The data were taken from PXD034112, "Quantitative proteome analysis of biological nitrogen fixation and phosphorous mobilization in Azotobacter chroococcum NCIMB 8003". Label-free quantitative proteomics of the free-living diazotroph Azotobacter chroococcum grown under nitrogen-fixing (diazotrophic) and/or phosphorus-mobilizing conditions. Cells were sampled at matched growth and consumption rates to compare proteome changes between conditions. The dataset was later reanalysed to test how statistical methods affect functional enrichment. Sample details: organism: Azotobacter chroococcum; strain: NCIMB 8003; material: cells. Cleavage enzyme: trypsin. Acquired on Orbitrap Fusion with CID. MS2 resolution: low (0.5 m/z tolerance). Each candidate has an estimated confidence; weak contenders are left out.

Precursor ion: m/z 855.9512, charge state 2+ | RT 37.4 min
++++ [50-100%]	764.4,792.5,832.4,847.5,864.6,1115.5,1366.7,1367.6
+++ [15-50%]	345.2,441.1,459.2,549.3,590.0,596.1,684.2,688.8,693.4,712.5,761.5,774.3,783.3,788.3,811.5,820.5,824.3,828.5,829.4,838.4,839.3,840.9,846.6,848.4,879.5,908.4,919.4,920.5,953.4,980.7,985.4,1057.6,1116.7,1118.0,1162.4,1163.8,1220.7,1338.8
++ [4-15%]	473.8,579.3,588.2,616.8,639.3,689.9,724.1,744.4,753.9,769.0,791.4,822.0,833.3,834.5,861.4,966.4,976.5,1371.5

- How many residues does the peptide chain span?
  Its length is 16 residues.

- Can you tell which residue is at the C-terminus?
  Lysine (K).

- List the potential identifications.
  TSGGRHPVSPWGFPTK (0.99)

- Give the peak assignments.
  {"345.2": "y3+", "549.3": "y5+", "832.4": "y7+", "919.4": "y8+", "1115.5": "y10+", "459.2": "b5+", "596.1": "b6+", "693.4": "b7+", "792.5": "b8+", "879.5": "b9+", "976.5": "b10+", "1366.7": "b13+", "441.1": "b5-H2O+", "579.3": "b6-NH3+", "861.4": "b9-H2O+", "846.6": "precursor-H2O++", "833.3": "y7+ M+1", "920.5": "y8+ M+1", "1116.7": "y10+ M+1", "1367.6": "b13+ M+1"}

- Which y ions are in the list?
  y3, y5, y7, y8 and y10.

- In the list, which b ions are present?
  b5, b6, b7, b8, b9, b10 and b13.